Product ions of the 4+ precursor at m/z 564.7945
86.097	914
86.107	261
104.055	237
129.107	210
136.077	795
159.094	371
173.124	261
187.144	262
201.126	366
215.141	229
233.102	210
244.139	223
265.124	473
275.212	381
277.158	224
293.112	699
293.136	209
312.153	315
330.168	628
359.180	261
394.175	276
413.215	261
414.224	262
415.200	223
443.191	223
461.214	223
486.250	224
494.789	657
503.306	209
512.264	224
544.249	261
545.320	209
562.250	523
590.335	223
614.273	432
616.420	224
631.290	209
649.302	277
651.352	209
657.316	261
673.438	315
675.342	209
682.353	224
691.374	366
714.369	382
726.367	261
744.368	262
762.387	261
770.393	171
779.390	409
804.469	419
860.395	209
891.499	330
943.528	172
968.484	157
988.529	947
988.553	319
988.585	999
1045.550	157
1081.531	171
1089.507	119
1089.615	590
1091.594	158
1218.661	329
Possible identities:
1. MTLDTLSIYETPSMGLLDKK | 0.90
PTMs: none
Calculated monoisotopic mass: 2255.1429 Da
Precursor mass error: +2.6 ppm
Intensity explained: 40%
Backbone bonds with an ion: 11 of 19
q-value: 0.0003
Protein's organism: Homo sapiens
Order not fixed by the main ion series: M1-D4, I8-Y9, G15-D18
Annotation:
86.097: immonium L/I
136.077: immonium Y
494.789: y9^2
330.168: internal TLD
1089.615: y10
562.250: b5
804.469: y7
275.212: y2
891.499: y8
1218.661: y11
988.553: y9
673.438: y6
744.368: b7-18
544.249: b5-18
657.316: b6-18
762.387: b7
104.055: immonium M
682.353: y12-18^2
443.191: b4-18
461.214: b4
675.342: b6

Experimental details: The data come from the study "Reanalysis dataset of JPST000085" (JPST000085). Derived from Homo sapiens. iPSC (585A1) protein digest analysed without prefractionation on a 2-m monolithic silica C18 capillary column, TripleTOF 5600; searched with ProteinPilot, X!Tandem and Comet against UniProt/Swiss-Prot human, 1% FDR. The sample: strain: 585A1 induced pluripotent stem cell line; material: cells. The proteins underwent trypsin digestion. Acquisition was done on TripleTOF 5600.